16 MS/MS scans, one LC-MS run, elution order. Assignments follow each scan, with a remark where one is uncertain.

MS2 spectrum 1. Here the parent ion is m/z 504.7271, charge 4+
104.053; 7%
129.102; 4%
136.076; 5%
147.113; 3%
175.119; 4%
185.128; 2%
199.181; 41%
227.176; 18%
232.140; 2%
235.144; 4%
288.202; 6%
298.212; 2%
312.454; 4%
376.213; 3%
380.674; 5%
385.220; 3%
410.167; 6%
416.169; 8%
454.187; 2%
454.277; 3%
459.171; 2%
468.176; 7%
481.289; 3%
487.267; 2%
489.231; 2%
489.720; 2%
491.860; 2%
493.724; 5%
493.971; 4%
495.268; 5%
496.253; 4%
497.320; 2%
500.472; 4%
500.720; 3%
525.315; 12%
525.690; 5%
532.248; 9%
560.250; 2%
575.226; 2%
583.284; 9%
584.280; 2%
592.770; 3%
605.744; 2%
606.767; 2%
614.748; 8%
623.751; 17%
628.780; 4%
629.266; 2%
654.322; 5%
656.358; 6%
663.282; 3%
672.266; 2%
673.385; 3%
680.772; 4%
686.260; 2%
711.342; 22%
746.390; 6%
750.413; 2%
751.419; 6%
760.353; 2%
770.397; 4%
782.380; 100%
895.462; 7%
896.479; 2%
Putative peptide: TRPVAMNPVDHPMGGGEGR, carrying a calcium ion in place of two protons (+37.947 Da) at an undetermined site
Probability correct: 90%
Protein match: Large ribosomal subunit protein uL2 (rplB, F0REZ5)
Matched peaks:
ion	m/z
y12++	623.751
b5	525.315
y6	532.248
y12-H2O++	614.748
y12+++	416.169
immonium M	104.053
b6	656.358
y8++	380.674
y10++	525.690
y13++	680.772
parent-NH3++++	500.472
b7	770.397
y1	175.119
b11++	628.780
y7	663.282
parent-NH3++++ isotope	500.720
b4	454.277
y2	232.140
b10++	560.250
y13+++	454.187
y11++	575.226
a5	497.320
y13-NH3++	672.266

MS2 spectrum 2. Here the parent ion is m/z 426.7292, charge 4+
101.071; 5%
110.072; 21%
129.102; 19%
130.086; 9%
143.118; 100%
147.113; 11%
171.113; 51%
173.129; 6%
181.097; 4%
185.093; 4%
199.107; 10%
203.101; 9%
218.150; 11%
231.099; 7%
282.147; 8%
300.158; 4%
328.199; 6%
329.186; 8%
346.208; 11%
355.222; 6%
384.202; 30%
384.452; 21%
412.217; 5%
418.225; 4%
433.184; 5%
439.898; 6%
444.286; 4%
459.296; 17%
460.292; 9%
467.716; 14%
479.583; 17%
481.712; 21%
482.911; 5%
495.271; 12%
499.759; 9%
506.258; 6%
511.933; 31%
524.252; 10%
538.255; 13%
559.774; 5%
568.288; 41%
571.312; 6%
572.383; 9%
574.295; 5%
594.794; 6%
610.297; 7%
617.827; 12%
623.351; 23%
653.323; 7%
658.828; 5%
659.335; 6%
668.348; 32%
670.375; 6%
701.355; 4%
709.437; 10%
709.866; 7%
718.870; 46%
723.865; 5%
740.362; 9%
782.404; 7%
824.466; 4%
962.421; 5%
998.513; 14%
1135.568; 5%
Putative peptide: AVPTTVHC[+71.0371]DHLIQAK
Probability correct: 90%
Protein match: Aconitate hydratase A (Celly_0466, F0R9H9)
Matched peaks:
ion	m/z
a2	143.118
b2	171.113
y12++	718.870
y9++	568.288
y11++	668.348
y13+++	511.933
y13++++	384.202
immonium H	110.072
y13++++ isotope	384.452
y1-H2O	129.102
y4	459.296
y12+++	479.583
y8	998.513
y10++	617.827
y2	218.150
y3	346.208
y1	147.113
int(PT)	199.107
y6	709.437
y5	572.383
int(TT)	203.101
y8++	499.759
y1-NH3	130.086
y3-NH3	329.186
int(PTT-H2O)	282.147
y12-H2O++	709.866
y6++	355.222
y11-H2O++	659.335
y3-H2O	328.199
y10+++	412.217
y9	1135.568
y9-NH3++	559.774
immonium Q	101.071
y7	824.466
int(PT-H2O)	181.097
int(TT-H2O)	185.093
int(PTT)	300.158

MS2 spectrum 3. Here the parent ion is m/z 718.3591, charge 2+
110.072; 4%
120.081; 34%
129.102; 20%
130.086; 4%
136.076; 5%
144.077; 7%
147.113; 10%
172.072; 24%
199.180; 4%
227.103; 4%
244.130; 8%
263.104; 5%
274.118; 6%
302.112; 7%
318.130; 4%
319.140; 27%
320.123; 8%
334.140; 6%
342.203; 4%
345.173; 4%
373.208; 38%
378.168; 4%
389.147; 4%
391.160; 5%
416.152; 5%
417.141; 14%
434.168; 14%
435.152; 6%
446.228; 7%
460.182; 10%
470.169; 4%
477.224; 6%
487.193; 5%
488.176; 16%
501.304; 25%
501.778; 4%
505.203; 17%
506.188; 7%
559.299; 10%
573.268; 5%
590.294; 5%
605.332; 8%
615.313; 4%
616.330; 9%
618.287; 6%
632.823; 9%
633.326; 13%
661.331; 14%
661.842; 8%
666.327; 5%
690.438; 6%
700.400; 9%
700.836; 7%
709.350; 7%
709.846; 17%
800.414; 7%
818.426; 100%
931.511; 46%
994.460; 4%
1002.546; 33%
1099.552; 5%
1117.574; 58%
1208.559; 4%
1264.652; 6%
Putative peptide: NGFDAITTDKPEK
Probability correct: 99%
PTMs: none; Monoisotopic mass: 1434.6991 Da; Intensity explained: 82%; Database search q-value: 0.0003; Protein match: Large ribosomal subunit protein uL2 (rplB, F0REZ5)
Matched peaks:
ion	m/z
y7	818.426
y10	1117.574
y8	931.511
y3	373.208
immonium F	120.081
y9	1002.546
b3	319.140
y4	501.304
b2	172.072
y1-H2O	129.102
parent-NH3++	709.846
b5	505.203
b5-NH3	488.176
y12++	661.331
b4	434.168
b4-NH3	417.141
y11++ isotope	633.326
y1	147.113
y5	616.330
y11++	632.823
int(GFD)	320.123
int(DK)	244.130
parent-H2O++	709.350
b3-NH3	302.112
int(TTDK)	446.228
a2	144.077
y7-H2O	800.414
y11	1264.652
int(FDA)	334.140
b6	618.287
b5-H2O	487.193
int(GFDA)	391.160
int(FD)	263.104
a6	590.294
y1-NH3	130.086
y9++	501.778
int(PE)	227.103
int(TTD)	318.130

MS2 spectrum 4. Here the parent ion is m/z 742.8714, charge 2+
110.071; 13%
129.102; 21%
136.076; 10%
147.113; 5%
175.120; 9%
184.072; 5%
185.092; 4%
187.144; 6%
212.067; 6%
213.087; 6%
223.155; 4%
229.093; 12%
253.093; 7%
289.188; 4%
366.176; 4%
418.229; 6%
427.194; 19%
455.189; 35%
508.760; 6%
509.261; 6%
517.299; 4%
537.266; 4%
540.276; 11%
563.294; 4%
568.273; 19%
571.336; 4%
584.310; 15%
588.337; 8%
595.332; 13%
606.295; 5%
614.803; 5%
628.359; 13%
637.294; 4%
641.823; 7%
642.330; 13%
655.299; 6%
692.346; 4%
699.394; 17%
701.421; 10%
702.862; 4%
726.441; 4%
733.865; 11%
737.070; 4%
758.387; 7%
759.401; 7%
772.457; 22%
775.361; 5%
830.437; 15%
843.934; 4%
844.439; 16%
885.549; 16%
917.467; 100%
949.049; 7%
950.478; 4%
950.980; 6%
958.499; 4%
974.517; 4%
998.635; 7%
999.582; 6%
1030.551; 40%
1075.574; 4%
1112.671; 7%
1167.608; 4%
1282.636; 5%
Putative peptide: TTDHISMAGPWLR
Probability correct: 99%
PTMs: none; Monoisotopic mass: 1483.7242 Da; Intensity explained: 55%; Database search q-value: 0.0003; Protein match: Aconitate hydratase A (Celly_0466, F0R9H9)
Matched peaks:
ion	m/z
y8	917.467
y9	1030.551
b4	455.189
a4	427.194
b5	568.273
y6	699.394
y10++	584.310
y7	830.437
y5	628.359
immonium H	110.071
parent-H2O++	733.865
a5	540.276
y1	175.120
y11++	641.823
int(DH)	253.093
b6	655.299
y11	1282.636
y4	571.336
y10	1167.608
y12++	692.346
b2-H2O	185.092
b6-H2O	637.294
int(DHI)	366.176

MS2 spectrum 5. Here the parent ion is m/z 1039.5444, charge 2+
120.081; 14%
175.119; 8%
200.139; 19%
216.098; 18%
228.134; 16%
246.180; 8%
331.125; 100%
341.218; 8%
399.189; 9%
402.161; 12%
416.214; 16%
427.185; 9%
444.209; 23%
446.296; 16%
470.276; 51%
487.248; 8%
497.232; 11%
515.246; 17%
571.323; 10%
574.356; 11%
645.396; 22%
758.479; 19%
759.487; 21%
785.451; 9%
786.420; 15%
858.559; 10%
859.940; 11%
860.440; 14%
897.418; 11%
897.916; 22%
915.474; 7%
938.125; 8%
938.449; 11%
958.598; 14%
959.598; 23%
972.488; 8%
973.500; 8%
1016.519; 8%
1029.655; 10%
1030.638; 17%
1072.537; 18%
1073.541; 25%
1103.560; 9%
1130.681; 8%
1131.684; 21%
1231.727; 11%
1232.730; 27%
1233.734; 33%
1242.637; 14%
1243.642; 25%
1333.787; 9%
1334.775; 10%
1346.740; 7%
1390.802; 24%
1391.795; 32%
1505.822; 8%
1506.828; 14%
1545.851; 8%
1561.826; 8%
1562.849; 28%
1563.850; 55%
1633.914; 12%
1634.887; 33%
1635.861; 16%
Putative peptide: TNDLAGDGTTTATVLAQSIVK picked at isotope +2
Probability correct: 90%
PTMs: none; Monoisotopic mass: 2075.0746 Da; Intensity explained: 40%; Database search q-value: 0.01; Protein match: Chaperonin GroEL (groEL, F0RCC5)
Matched peaks:
ion	m/z
b3	331.125
y12 2nd isotope	1233.734
y12 isotope	1232.730
y9 isotope	959.598
b4	444.209
y6	645.396
y11 isotope	1131.684
y7 isotope	759.487
y7	758.479
b2	216.098
b5	515.246
a4	416.214
y4	446.296
y9	958.598
y12	1231.727
y5	574.356
b5-H2O	497.232
b4-NH3	427.185
y16	1561.826
y11	1130.681
a5	487.248
y2	246.180

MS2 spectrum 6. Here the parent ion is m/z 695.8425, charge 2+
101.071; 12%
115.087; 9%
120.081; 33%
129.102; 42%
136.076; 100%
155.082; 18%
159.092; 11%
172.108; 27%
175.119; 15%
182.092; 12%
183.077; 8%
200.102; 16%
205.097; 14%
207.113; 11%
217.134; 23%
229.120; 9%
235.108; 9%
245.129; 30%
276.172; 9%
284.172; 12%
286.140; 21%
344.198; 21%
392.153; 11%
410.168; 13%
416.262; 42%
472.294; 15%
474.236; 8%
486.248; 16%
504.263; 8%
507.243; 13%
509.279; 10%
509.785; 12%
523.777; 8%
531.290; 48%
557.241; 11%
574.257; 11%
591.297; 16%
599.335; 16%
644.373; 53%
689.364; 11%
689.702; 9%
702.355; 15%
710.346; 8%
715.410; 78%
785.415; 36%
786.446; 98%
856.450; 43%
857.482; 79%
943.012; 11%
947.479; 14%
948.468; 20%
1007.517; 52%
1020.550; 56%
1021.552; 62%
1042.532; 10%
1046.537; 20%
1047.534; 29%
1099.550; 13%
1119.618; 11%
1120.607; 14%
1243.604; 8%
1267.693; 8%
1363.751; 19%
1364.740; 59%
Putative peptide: FGSGWAWLCVHK
Probability correct: 90%
Protein match: Superoxide dismutase (Celly_1246, F0RGP5)
Matched peaks:
ion	m/z
y7	856.450
y1-H2O	129.102
y6	785.415
immonium F	120.081
y5	599.335
y4	486.248
b2	205.097
y9	1099.550
y2	284.172
immonium W	159.092
y8	1042.532
y11	1243.604

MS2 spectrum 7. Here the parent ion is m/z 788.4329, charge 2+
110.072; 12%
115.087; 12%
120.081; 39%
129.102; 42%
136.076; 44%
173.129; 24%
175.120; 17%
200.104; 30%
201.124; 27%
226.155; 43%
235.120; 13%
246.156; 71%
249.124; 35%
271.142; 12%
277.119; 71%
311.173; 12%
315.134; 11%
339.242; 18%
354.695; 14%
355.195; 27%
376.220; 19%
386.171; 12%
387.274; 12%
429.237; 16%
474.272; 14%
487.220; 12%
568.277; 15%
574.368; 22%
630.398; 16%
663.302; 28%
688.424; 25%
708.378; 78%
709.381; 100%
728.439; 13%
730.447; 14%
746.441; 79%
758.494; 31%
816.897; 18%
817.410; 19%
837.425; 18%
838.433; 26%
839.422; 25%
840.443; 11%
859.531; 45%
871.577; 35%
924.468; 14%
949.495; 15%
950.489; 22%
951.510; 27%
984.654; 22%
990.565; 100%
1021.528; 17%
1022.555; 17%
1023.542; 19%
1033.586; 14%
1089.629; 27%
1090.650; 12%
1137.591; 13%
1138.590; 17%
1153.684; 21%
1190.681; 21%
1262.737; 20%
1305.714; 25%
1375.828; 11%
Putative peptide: AAGADTVMLGSLLAGTK
Probability correct: 90%
PTMs: none; Monoisotopic mass: 1574.8338 Da; Intensity explained: 32%; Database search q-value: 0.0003; Protein match: Inosine-5'-monophosphate dehydrogenase (guaB, F0RFY9)
Matched peaks:
ion	m/z
y10	990.565
y8	746.441
y15-H2O++	708.378
y9	859.531
y1-H2O	129.102
b3	200.104
y11	1089.629
y13	1305.714
y12	1190.681
y4	376.220
b7-H2O	568.277
y8-H2O	728.439
a2	115.087
b5	386.171
b6	487.220
b4	271.142
int(AGAD)	315.134

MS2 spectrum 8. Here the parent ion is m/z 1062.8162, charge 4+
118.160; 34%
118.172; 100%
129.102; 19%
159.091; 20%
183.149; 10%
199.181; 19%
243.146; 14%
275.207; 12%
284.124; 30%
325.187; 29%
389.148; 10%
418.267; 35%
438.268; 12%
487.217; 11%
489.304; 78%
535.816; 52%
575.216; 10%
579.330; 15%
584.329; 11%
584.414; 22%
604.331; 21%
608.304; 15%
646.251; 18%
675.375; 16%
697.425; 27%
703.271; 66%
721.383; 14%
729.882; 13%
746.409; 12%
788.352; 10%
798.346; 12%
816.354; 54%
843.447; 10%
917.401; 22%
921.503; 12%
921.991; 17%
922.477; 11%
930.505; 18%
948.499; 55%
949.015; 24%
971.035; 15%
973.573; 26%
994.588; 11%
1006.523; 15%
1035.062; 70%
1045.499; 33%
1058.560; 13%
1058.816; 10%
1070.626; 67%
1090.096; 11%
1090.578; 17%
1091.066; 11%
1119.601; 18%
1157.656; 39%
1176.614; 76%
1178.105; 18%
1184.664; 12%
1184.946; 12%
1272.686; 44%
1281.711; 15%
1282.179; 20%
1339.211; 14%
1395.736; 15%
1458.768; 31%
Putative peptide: IINKDLPTVLVYGHYDVQPADPIN[+0.9840]LWDSPPYEPVIKK
Probability correct: 90%
PTMs: deamidation on N24; Monoisotopic mass: 4247.2194 Da; Intensity explained: 52%; Protein match: Beta-Ala-His dipeptidase (Celly_1612, F0RA92)
Matched peaks:
ion	m/z
b21++	1176.614
b18++	1035.062
y9	1070.626
y9++	535.816
y11	1272.686
y10	1157.656
y12	1458.768
int(PAD)	284.124
int(VQP)	325.187
b6	697.425
y8	973.573
y16++	949.015
y5	584.414
immonium W	159.091
y1-H2O	129.102
a2	199.181
y19++	1090.578
b25++	1395.736
y10++	579.330
y17++	1006.523
b17++	971.035
b24++	1339.211
int(NK)	243.146
y12-NH3++	721.383
parent-NH3++++	1058.560
y12++	729.882
y2	275.207
b16++	921.503
b20+++	746.409
b5	584.329
b9	994.588
int(PPYE)	487.217
parent-NH3++++ isotope	1058.816
int(WDS)	389.148

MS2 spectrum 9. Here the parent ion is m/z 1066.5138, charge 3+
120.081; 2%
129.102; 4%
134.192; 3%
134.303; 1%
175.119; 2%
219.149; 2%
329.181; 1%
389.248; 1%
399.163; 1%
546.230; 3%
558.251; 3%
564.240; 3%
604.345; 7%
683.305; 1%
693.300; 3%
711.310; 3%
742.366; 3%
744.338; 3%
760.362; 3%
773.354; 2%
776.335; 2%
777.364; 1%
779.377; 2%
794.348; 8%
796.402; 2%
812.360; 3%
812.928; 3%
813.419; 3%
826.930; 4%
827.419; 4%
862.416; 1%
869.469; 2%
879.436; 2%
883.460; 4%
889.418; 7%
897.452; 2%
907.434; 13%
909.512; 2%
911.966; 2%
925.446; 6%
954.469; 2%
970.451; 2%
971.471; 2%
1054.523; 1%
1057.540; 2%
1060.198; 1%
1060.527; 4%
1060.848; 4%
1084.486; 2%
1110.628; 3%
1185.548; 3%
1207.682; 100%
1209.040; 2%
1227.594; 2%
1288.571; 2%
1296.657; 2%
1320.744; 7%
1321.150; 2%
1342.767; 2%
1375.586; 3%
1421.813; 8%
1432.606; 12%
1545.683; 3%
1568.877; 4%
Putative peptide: AKENDWPLKVDWGLIGSCTNSSYEDLTR
Probability correct: 90%
Protein match: Aconitate hydratase A (Celly_0466, F0R9H9)
Matched peaks:
ion	m/z
y13	1432.606
parent-NH3+++	1060.848
b14++	826.930
b15++	883.460
parent-H2O+++	1060.527
b6	744.338
b5	558.251
y12	1375.586
y14	1545.683
y10	1185.548
y8	970.451
y9	1084.486
y22++	1227.594
y11	1288.571
b8	954.469
b11	1296.657
y14++	773.354
y1	175.119
b16++	911.966
b19++	1057.540
y3	389.248
b3	329.181

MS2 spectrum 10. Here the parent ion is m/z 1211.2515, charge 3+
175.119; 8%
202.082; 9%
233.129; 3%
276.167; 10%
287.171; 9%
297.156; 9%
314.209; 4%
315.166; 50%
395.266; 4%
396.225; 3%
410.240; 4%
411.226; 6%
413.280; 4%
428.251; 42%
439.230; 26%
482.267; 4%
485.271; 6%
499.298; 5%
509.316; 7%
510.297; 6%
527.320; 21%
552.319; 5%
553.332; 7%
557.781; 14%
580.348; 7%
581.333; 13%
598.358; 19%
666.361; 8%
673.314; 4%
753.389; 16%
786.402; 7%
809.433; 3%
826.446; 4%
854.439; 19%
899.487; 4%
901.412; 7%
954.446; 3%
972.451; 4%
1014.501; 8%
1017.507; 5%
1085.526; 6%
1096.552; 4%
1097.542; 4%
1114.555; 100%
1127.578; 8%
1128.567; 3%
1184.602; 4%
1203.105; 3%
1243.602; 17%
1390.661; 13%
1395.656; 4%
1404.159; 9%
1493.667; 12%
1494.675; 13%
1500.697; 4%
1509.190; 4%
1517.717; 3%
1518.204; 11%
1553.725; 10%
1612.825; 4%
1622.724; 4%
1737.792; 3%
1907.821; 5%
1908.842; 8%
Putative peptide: NSLLVAPMPTASTSQILGNNECFEPYTSNIYTR
Probability correct: 90%
Protein match: Ribonucleoside-diphosphate reductase (Celly_1670, F0RAT8)
Matched peaks:
ion	m/z
y9	1114.555
b3	315.166
b4	428.251
y3	439.230
b5	527.320
b6	598.358
y7	854.439
y10	1243.602
y6	753.389
y9++	557.781
y12 isotope	1494.675
b6-NH3	581.333
y11	1390.661
y12	1493.667
y2	276.167
b3-H2O	297.156
b2	202.082
a3	287.171
y5	666.361
y1	175.119
b6-H2O	580.348
b5-H2O	509.316
b5-NH3	510.297
b4-NH3	411.226
y4	552.319
y16	1907.821
y8	1017.507
y9-NH3	1097.542
y13	1622.724
b8	826.446
int(SLL)	314.209
b4-H2O	410.240
y27-NH3++	1509.190
y9-H2O	1096.552
int(SLLV)	413.280
y27++	1517.717
b8-NH3	809.433

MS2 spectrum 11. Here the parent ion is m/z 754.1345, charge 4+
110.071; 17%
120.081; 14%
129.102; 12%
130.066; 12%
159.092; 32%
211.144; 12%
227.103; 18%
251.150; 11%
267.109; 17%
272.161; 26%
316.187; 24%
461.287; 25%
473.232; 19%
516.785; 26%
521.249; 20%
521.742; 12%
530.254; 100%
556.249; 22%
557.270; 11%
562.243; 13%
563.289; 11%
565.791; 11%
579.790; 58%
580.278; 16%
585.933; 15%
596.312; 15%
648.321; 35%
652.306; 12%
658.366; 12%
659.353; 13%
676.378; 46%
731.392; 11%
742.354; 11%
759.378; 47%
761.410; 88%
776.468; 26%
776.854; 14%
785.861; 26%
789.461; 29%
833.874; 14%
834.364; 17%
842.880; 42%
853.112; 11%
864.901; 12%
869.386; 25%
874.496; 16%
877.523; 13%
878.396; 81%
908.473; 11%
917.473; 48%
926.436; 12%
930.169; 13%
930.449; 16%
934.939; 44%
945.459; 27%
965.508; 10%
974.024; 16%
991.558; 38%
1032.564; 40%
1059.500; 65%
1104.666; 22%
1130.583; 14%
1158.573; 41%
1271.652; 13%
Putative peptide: EHATNVGTMFRDPNNALLPNWLHIPVG
Probability correct: 90%
PTMs: none; Monoisotopic mass: 3012.5028 Da; Intensity explained: 38%; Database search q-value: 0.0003; Protein match: fumarylacetoacetase (Celly_2655, F0R9X7)
Matched peaks:
ion	m/z
int(PNWLHI)	761.410
b16++	878.396
b17++	934.939
b15++	842.880
y9	1032.564
int(PNWLH)	648.321
immonium W	159.092
y3	272.161
b14++	785.861
y9++	516.785
b16-H2O++	869.386
int(LHIP)	461.287
b15-NH3++	834.364
b2	267.109
immonium H	110.071
b16+++	585.933
immonium F	120.081
b15-H2O++	833.874
b14-H2O++	776.854
b6	652.306

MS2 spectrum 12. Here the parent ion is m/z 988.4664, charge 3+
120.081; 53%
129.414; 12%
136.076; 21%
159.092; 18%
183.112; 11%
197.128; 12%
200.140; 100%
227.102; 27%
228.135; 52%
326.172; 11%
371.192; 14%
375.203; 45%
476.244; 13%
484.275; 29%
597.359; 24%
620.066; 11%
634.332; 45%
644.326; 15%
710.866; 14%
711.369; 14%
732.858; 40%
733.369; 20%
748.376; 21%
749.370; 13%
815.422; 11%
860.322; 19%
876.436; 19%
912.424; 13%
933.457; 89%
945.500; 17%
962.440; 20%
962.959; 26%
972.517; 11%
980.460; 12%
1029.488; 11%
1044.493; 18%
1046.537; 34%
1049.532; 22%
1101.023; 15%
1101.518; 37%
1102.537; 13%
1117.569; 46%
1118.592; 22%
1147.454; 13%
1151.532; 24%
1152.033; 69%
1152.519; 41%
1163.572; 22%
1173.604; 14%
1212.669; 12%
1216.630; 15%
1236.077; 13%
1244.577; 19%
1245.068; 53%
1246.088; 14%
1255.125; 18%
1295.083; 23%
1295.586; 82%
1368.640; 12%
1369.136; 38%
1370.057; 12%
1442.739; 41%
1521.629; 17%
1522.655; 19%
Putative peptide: NLFTWTNYTGWDPEVAIGQNPTNFR, carrying a sodium ion in place of a proton (+21.982 Da) at an undetermined site
Probability correct: 90%
Protein match: TonB-dependent receptor plug (Celly_2141, F0REY7)
Matched peaks:
ion	m/z
a2	200.140
y8	933.457
y21++ isotope	1245.068
immonium F	120.081
b2	228.135
y10	1117.569
y5	634.332
b3	375.203
y13	1442.739
y23++ isotope	1369.136
y19++ isotope	1101.518
y9	1046.537
int(PE)	227.102
y20++	1151.532
y22++	1295.083
immonium Y	136.076
y6	748.376
y17++	962.440
y7	876.436
y21++	1244.577
immonium W	159.092
b12	1521.629
y11	1216.630
b5-H2O	644.326
y19++	1101.023
b4	476.244
y21-NH3++	1236.077
y23++	1368.640
int(PEV)	326.172

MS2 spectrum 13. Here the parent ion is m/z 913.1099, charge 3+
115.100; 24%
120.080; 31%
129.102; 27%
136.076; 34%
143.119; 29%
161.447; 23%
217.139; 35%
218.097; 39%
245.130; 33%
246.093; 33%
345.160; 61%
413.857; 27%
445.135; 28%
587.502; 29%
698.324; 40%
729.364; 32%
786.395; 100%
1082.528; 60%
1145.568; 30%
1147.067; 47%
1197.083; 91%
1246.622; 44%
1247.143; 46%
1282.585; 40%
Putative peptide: NMVTGAAQMDGAILVVAATDGPMPQTR + a sodium ion in place of a proton (+21.982 Da) (site open)
Probability correct: 40%
Matched peaks:
ion	m/z
y7	786.395
y24++	1197.083
b3	345.160
y21++	1082.528
y25++	1246.622
a2	218.097
b2	246.093
y6	729.364

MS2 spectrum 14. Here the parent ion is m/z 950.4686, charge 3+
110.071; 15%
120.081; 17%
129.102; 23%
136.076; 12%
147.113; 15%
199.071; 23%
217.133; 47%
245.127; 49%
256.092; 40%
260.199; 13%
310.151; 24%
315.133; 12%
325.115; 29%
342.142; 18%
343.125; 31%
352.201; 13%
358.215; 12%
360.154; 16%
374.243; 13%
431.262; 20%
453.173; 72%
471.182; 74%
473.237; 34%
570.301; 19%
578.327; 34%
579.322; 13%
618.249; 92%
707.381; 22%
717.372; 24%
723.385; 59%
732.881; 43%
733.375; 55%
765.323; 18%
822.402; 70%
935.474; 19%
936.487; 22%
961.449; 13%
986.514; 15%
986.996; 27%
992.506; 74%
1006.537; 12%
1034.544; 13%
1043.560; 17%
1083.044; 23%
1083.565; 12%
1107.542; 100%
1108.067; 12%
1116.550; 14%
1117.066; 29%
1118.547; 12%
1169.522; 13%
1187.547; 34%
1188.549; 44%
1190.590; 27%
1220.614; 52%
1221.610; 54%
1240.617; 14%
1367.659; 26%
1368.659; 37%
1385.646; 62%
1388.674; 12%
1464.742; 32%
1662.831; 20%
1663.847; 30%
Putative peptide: TN[-17.0265]GSQFFITHAPTPFLDGLDEFGNLK
Probability correct: 70%
Matched peaks:
ion	m/z
y10	1107.542
b6	618.249
b5	471.182
y9	992.506
b5-H2O	453.173
y7	822.402
b13	1385.646
y11 isotope	1221.610
y11	1220.614
int(PF)	245.127
int(PF-CO)	217.133
b11 isotope	1188.549
y13++	732.881
b3	256.092
y12 isotope	1368.659
y5	578.327
b11	1187.547
int(PFLD)	473.237
y13	1464.742
b4	343.125
y15 isotope	1663.847
b4-H2O	325.115
y12	1367.659
int(THA)	310.151
b2	199.071
y1-H2O	129.102
y6	707.381
y15	1662.831
y4	431.262
y8	935.474
b7	765.323
immonium F	120.081
y1	147.113
immonium H	110.071
y18++	986.514
y20++	1116.550
int(ITH)	352.201
b11-H2O	1169.522
y3	374.243
b9-H2O	961.449
y2	260.199
int(PFL)	358.215
y20-NH3++	1108.067
a4	315.133

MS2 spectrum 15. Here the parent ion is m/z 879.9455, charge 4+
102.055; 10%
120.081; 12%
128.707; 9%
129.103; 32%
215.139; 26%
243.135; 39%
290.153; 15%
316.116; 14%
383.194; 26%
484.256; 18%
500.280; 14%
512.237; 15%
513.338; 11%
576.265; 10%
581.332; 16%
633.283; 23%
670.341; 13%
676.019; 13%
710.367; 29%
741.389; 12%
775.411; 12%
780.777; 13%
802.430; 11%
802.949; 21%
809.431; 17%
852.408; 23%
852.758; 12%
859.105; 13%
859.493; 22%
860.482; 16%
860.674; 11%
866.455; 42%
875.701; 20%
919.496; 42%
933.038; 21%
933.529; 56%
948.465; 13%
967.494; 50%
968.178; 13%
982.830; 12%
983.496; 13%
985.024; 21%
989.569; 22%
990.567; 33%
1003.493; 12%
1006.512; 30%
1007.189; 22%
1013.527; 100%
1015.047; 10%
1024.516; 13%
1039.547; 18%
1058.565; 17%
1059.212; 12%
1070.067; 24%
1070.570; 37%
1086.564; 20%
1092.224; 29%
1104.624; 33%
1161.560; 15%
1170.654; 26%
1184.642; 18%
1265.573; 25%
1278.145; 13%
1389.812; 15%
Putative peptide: IETGVANTGDAVDIIGMGAEKLASTITGVEMFRK with a sodium ion in place of a proton (+21.982 Da) (unlocalised)
Probability correct: 40%
Matched peaks:
ion	m/z
y19++	1013.527
y8	967.494
y7	866.455
y17++	919.496
b2	243.135
y20++ isotope	1070.570
y1-H2O	129.103
y29+++	1006.512
y5	710.367
y32+++	1092.224
b4-H2O	383.194
a2	215.139
b13	1265.573
y20++	1070.067
y18++	985.024
parent-NH3++++	875.701
y30+++	1039.547
y8++	484.256
y6	809.431
y4	581.332
b5	500.280
y19+++	676.019
immonium F	120.081
y28+++	982.830
immonium E	102.055

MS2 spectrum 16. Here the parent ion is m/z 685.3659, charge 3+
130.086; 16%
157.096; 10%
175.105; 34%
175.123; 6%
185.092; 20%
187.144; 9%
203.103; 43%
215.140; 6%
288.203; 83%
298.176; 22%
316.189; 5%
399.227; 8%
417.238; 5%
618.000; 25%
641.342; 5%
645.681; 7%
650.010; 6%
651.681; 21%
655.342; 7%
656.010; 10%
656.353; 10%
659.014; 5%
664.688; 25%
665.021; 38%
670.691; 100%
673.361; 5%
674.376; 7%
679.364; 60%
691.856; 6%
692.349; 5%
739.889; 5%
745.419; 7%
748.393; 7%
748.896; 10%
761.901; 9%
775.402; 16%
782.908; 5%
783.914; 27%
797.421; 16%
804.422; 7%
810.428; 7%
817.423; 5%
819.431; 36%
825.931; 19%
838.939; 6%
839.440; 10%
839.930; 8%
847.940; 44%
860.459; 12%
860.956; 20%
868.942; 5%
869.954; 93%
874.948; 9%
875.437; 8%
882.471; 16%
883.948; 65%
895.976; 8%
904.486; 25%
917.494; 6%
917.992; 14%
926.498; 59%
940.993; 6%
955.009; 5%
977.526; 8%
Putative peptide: unassigned

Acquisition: Species in the dataset: Cellulophaga lytica and Pseudosulfitobacter pseudonitzschiae. Sample conditions: material: cells from agar colonies; medium: RMAR agar (1.2% agar). Peptides were generated by digestion with trypsin. Instrument used: Orbitrap Exploris 480. Fragmentation used: HCD.